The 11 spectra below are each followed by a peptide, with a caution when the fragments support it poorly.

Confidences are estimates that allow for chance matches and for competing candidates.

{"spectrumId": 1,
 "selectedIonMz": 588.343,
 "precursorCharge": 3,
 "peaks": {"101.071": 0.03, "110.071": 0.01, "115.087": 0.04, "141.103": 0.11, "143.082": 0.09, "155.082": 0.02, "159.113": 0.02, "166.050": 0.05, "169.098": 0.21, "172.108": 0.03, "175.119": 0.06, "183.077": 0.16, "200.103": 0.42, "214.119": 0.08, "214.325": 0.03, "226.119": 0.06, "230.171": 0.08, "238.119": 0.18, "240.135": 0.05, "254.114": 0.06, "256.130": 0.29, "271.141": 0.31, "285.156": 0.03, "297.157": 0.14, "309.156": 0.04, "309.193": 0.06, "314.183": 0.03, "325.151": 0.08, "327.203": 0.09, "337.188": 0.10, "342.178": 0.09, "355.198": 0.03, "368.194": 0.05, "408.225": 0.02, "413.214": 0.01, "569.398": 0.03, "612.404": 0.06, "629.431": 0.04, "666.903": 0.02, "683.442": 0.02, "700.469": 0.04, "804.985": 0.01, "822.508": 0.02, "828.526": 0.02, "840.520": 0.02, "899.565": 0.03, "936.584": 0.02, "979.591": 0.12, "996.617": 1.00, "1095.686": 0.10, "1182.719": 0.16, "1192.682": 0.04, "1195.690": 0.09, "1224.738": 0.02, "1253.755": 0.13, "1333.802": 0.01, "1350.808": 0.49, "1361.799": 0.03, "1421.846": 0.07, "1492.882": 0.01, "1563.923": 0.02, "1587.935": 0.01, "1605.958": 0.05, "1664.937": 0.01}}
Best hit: AQAAAPASVPAQAPK[TMT6plex]R (0.99)
Formula: C74[13C]4H132N23[15N]O22
Backbone bonds with an ion: 13 of 15
Measured neutral mass: 1762.007 Da
Fragment matches:
imm. Q: 101.071
internal AA-CO: 115.087
internal AP-CO: 141.103
internal AA: 143.082
internal AP: 169.098
a2: 172.108
y1: 175.119
b2-NH3: 183.077
b2: 200.103
internal AAA: 214.119
intact tag: 230.171
internal PAS-H2O: 238.119
internal AAP: 240.135
b3-NH3: 254.114
internal PAS: 256.130
b3: 271.141
internal PAQ: 297.157
a4: 314.183
b4-NH3: 325.151
b4: 342.178
internal PASV: 355.198
internal PAQA: 368.194
b5: 413.214
y3-NH3: 612.404
y3: 629.431
y11-H2O++: 666.903
y4-NH3: 683.442
y4: 700.469
internal PAQAPK[TMT6plex]: 822.508
y5: 828.526
y6: 899.565
y7-NH3: 979.591
y7: 996.617
y8: 1095.686
y9: 1182.719
y10: 1253.755
y11: 1350.808
y12: 1421.846
y13: 1492.882
y14: 1563.923

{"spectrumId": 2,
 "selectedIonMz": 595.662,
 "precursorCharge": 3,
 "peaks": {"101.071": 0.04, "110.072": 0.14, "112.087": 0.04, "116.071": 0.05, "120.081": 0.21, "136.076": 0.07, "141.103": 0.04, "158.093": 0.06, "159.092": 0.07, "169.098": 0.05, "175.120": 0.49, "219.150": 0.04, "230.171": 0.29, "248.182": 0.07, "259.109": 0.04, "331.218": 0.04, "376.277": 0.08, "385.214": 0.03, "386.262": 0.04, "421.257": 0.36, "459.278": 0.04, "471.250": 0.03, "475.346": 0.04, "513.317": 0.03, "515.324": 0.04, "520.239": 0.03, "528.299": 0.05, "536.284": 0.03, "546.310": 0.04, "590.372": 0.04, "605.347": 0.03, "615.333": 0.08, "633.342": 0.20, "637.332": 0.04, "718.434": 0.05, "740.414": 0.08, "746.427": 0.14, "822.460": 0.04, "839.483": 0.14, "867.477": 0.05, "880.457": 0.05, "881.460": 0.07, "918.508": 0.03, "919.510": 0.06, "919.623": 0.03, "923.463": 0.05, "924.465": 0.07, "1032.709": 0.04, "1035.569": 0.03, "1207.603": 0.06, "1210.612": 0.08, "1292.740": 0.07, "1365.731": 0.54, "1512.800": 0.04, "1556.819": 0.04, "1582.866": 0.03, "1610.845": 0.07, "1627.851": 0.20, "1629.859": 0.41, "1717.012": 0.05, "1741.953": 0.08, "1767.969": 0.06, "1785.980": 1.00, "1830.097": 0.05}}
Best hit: no reliable match
Measured neutral mass: 1783.964 Da

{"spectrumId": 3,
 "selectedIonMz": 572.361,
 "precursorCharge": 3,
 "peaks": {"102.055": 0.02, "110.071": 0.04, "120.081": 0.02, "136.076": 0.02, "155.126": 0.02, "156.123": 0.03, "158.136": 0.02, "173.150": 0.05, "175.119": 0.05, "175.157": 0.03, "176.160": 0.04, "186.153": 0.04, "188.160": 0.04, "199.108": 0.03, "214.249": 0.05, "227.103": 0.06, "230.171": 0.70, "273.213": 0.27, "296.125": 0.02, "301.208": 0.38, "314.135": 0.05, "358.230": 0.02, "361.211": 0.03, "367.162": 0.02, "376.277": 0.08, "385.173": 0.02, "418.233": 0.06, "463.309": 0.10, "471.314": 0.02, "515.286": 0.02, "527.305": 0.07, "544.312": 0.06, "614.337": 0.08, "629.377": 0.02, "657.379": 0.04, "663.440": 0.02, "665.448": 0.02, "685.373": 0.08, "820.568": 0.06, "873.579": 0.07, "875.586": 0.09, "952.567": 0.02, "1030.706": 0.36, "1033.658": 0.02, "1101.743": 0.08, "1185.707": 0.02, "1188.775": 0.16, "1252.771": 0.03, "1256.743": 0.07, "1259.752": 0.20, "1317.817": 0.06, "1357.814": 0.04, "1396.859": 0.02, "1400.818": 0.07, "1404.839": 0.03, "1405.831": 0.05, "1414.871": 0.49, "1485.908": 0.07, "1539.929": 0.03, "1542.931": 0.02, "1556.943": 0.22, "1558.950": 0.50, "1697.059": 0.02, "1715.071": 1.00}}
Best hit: [TMT6plex]-APESAPLK[TMT6plex]SK[TMT6plex] (0.99)
Formula: C69[13C]12H138N15[15N]3O21
Backbone bonds with an ion: 8 of 9
Measured neutral mass: 1714.061 Da
Peptide ends: one end was not made by the enzyme
Fragment matches:
imm. E: 102.055
intact tag: 230.171
a1: 273.213
internal PES-H2O: 296.125
b1: 301.208
internal PES: 314.135
y1: 376.277
internal PESA: 385.173
y2: 463.309
b3: 527.305
b4: 614.337
a5: 657.379
b5: 685.373
y3: 820.568
y5: 1030.706
y6: 1101.743
y7: 1188.775
b8: 1252.771
y8: 1317.817
y9-H2O: 1396.859
y9: 1414.871
p: 1715.071

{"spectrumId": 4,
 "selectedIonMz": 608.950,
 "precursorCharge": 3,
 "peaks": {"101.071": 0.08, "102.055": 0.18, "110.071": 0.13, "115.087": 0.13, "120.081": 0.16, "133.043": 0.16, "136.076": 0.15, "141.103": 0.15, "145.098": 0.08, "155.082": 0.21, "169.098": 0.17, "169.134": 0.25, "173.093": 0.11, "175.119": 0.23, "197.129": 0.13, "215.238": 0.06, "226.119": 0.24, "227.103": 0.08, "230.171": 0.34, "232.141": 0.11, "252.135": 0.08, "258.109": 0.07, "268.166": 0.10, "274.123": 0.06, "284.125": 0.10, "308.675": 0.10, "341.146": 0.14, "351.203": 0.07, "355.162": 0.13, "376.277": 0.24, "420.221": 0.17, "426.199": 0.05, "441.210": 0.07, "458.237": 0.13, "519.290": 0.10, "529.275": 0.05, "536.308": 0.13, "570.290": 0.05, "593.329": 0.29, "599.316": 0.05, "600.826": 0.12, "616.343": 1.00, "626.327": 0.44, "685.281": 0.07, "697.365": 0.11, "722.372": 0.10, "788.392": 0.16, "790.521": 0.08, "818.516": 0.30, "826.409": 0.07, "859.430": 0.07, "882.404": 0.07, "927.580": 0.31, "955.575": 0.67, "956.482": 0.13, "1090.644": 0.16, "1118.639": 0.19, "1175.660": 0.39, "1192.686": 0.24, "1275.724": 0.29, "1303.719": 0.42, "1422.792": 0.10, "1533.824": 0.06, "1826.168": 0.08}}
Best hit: LC[Carbamidomethyl]C[Carbamidomethyl]PATAPQEAPAPEGR (0.90)
Formula: C75H121N23O26S2
Backbone bonds with an ion: 8 of 16
Measured neutral mass: 1823.828 Da
Fragment matches:
imm. Q: 101.071
imm. E: 102.055
imm. C(cam): 133.043
y1: 175.119
y2: 232.141
b2: 274.123
y4-NH3: 441.210
y4: 458.237
y5: 529.275
y6: 626.327
b6-H2O: 685.281
y7: 697.365
y8: 826.409

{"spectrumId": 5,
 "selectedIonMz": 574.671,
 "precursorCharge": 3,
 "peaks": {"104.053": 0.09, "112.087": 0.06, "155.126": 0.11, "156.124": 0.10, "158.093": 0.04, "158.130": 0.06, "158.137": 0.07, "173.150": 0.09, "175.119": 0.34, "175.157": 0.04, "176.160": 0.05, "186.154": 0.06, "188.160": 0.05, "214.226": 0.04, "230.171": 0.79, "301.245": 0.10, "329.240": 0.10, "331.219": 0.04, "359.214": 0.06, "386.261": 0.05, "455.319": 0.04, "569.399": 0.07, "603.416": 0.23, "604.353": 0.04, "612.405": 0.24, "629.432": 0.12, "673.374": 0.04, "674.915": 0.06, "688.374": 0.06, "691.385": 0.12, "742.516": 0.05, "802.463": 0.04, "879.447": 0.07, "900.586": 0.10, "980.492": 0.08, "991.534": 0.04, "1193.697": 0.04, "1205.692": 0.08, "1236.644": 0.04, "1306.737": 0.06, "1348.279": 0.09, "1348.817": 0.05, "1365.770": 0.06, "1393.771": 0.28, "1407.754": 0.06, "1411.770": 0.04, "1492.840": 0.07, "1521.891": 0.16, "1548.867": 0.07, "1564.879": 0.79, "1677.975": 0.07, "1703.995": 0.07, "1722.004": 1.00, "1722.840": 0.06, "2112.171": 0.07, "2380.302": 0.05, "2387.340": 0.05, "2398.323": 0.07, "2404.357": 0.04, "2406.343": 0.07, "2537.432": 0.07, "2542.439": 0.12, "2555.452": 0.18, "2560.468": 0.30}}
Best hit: [TMT6plex]-VSTSSMGTLPK[TMT6plex]R (0.99)
Formula: C68[13C]8H134N18[15N]2O22S
Backbone bonds with an ion: 10 of 11
Measured neutral mass: 1720.991 Da
Peptide ends: one end was not made by the enzyme
Fragment matches:
imm. M: 104.053
imm. R-NH3: 112.087
y1-NH3: 158.093
y1: 175.119
intact tag: 230.171
a1: 301.245
b1: 329.240
b4: 604.353
y3-NH3: 612.405
y3: 629.432
b5-H2O: 673.374
b5: 691.385
y4: 742.516
b7: 879.447
y6: 900.586
b8: 980.492
y9: 1205.692
y10: 1306.737
y11: 1393.771
p: 1722.004

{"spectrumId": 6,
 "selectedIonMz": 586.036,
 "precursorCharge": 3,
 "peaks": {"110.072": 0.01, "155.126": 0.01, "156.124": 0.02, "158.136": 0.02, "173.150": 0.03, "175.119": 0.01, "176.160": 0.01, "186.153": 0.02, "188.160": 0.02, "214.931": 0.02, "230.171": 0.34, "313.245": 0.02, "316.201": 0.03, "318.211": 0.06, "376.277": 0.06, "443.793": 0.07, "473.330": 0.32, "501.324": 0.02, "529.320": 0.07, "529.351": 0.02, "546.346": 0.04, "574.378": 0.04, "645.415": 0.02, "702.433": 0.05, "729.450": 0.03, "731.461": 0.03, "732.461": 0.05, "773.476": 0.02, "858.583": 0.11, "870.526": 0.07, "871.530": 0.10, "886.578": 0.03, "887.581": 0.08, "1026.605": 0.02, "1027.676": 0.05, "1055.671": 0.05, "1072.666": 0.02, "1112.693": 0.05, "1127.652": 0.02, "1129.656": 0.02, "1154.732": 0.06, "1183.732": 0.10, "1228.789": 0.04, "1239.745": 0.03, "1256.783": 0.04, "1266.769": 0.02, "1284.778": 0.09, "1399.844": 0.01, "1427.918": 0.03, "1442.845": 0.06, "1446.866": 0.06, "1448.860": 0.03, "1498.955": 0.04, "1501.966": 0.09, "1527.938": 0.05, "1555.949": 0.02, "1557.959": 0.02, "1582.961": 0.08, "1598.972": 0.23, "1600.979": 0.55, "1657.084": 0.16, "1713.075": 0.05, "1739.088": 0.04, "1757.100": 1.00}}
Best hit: [TMT6plex]-AK[Succinyl]K[TMT6plex]PAGATPK[TMT6plex] (0.90)
Formula: C71[13C]12H141N16[15N]3O21
Backbone bonds with an ion: 8 of 9
Measured neutral mass: 1755.086 Da
Fragment matches:
intact tag: 230.171
y1: 376.277
b3++: 443.793
y2: 473.330
a2: 501.324
b2: 529.320
y3: 574.378
y4: 645.415
y5: 702.433
y6: 773.476
a3: 858.583
y7: 870.526
b3: 886.578

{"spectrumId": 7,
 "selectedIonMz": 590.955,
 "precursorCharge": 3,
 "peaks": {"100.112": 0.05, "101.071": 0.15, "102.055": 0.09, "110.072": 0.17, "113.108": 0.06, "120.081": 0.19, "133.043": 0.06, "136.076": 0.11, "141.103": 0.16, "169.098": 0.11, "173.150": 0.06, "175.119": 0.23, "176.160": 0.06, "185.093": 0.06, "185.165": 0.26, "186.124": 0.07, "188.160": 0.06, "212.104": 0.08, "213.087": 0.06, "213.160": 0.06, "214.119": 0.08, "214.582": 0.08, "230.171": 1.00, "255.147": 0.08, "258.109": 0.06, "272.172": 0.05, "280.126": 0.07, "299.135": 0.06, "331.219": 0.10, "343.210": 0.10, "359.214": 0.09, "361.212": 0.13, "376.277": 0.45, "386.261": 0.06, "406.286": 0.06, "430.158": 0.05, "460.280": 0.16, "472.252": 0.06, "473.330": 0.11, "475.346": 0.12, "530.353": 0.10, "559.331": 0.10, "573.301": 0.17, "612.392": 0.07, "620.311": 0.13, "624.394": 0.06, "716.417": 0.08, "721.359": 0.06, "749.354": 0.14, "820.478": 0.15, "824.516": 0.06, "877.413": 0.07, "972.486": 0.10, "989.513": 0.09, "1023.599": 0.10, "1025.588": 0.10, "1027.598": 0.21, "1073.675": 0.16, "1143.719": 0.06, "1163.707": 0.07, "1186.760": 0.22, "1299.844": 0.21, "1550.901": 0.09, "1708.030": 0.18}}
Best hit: DGGEALVSPDGTVTEAPR (0.90)
Formula: C73H119N21O30
Backbone bonds with an ion: 6 of 17
Measured neutral mass: 1769.843 Da
Fragment matches:
imm. E: 102.055
y1: 175.119
y2-NH3: 255.147
y2: 272.172
y3: 343.210
b5: 430.158
y4: 472.252
y5: 573.301

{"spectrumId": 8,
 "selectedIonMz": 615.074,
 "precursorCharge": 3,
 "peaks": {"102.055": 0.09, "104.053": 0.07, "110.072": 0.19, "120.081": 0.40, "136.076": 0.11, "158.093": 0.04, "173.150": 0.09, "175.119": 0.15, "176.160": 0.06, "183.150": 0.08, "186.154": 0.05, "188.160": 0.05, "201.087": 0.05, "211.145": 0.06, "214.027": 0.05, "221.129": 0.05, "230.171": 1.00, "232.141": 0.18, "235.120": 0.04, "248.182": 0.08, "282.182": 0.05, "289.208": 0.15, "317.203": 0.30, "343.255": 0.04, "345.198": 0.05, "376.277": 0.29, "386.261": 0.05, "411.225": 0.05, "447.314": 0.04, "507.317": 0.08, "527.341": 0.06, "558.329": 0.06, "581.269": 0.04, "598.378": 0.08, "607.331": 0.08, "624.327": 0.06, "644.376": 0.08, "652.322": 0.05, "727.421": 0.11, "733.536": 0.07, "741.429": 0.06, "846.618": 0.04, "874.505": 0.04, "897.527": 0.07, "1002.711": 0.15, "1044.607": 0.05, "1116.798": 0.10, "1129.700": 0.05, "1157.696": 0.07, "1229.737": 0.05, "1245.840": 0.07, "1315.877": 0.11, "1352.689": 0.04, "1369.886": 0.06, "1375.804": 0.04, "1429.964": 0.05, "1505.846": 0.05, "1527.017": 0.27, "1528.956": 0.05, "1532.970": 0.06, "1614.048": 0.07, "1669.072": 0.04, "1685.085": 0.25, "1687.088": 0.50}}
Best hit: [TMT6plex]-SPLAELGVLK[TMT6plex]K[TMT6plex] isolated at M+1 (0.99)
Formula: C77[13C]12H155N16[15N]3O21
Backbone bonds with an ion: 9 of 10
Measured neutral mass: 1842.200 Da (M+1 peak)
Fragment matches:
imm. E: 102.055
intact tag: 230.171
internal PLA: 282.182
a1: 289.208
b1: 317.203
y1: 376.277
a2: 386.261
internal PLAE: 411.225
b3: 527.341
b4: 598.378
b5: 727.421
y2: 733.536
y3: 846.618
b7: 897.527
y5: 1002.711
y8: 1315.877

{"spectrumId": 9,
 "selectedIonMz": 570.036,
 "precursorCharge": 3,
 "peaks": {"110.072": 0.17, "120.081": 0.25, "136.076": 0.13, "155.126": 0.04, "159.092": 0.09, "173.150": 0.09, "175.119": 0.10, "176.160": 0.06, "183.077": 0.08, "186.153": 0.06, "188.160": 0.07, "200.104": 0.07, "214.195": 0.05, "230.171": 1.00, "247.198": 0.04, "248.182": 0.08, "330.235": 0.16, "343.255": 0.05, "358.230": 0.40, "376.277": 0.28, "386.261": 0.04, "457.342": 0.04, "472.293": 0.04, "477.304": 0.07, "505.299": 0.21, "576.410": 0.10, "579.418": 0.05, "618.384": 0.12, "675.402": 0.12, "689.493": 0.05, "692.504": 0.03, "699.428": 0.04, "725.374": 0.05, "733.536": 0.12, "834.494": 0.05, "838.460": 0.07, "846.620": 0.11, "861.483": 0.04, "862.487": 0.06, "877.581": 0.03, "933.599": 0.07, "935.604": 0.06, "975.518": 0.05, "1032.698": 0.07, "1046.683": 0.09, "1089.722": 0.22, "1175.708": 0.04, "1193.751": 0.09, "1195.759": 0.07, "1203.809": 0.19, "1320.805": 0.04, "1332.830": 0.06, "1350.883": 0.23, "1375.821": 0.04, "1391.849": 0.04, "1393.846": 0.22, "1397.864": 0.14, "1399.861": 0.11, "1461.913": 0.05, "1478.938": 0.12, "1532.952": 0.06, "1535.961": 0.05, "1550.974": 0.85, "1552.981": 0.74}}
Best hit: [TMT6plex]-QFLGWLK[TMT6plex]K[TMT6plex] isolated at M+1 (0.99)
Formula: C75[13C]12H138N15[15N]3O16
Backbone bonds with an ion: 7 of 7
Measured neutral mass: 1707.086 Da (M+1 peak)
Fragment matches:
imm. F: 120.081
imm. W: 159.092
intact tag: 230.171
a1: 330.235
b1: 358.230
y1: 376.277
a2: 477.304
b2: 505.299
b3: 618.384
b4: 675.402
y2: 733.536
y3: 846.620
b5: 861.483
b5 M+1: 862.487
y4: 1032.698
y5: 1089.722

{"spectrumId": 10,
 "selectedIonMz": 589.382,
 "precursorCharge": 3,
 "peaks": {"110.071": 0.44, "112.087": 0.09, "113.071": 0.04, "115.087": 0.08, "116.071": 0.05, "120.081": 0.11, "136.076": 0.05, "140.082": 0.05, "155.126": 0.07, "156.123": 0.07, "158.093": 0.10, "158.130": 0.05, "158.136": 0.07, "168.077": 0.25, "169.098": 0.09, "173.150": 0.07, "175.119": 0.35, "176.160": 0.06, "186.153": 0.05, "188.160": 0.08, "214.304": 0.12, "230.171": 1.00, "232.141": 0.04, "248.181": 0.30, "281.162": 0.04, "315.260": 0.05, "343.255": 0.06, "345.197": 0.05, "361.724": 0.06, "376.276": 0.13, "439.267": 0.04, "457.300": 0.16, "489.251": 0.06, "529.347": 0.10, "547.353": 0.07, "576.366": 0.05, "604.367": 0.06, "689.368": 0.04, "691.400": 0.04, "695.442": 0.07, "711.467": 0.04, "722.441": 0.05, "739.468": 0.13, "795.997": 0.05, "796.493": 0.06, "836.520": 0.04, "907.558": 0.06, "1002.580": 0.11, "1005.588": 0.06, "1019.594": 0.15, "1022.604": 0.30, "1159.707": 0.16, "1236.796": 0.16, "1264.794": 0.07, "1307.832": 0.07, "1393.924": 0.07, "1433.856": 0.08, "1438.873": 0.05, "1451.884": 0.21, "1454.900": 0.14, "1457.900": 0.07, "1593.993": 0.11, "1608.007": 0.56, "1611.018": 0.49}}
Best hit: [TMT6plex]-K[TMT6plex]YK[TMT6plex]EALLGR isolated at M+1 (0.65)
Measured neutral mass: 1765.124 Da (M+1 peak)
Fragment matches:
imm. R-NH3: 112.087
imm. Y: 136.076
y1-NH3: 158.093
y1: 175.119
intact tag: 230.171
y2: 232.141
y5: 529.347
b4: 1236.796
b5: 1307.832

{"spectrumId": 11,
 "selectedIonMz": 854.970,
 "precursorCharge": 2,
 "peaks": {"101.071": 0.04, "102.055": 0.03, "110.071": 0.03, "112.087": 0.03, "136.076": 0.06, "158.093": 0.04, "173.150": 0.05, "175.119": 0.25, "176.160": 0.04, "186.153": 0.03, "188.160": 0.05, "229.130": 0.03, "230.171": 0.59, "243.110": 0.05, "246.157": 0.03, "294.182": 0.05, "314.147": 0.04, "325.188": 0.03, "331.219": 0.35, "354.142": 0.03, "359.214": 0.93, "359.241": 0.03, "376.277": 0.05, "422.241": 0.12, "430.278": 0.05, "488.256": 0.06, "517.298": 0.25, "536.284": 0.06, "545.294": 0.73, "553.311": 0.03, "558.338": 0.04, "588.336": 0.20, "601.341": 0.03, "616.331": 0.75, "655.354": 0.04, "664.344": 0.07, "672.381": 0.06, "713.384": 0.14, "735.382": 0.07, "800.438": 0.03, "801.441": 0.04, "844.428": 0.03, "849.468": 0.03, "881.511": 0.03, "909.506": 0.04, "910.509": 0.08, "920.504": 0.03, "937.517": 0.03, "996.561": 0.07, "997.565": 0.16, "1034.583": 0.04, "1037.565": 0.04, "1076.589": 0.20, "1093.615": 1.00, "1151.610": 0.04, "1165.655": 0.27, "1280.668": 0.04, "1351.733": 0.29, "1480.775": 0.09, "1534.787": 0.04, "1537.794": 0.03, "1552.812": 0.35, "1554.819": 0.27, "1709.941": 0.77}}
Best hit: [TMT6plex]-EWAPPVQNQALAR (0.99)
Formula: C74[13C]4H122N21[15N]O21
Backbone bonds with an ion: 11 of 12
Measured neutral mass: 1707.925 Da
Peptide ends: one end was not made by the enzyme
Fragment matches:
imm. Q: 101.071
imm. E: 102.055
imm. R-NH3: 112.087
y1-NH3: 158.093
y1: 175.119
y2-NH3: 229.130
intact tag: 230.171
internal QN: 243.110
y2: 246.157
internal PPV: 294.182
internal NQA: 314.147
internal PVQ: 325.188
a1: 331.219
b1: 359.214
y3: 359.241
internal PPVQ: 422.241
y4: 430.278
a2: 517.298
internal PPVQN: 536.284
b2: 545.294
y5: 558.338
a3: 588.336
b3: 616.331
y6-NH3: 655.354
internal PPVQNQ: 664.344
y6: 672.381
b4: 713.384
y7: 800.438
a6: 881.511
b6: 909.506
y9: 996.561
b7: 1037.565
y10-NH3: 1076.589
y10: 1093.615
b8: 1151.610

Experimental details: Species of origin: Homo sapiens. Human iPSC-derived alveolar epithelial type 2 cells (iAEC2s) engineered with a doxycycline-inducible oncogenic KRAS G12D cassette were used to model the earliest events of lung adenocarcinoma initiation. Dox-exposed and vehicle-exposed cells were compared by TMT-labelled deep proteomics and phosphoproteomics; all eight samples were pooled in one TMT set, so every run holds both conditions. enzyme=trypsin. The instrument in this experiment was Q Exactive HF-X. Peaks come from MaxQuant's processed lists, in which most multiply charged fragments are given as 1+.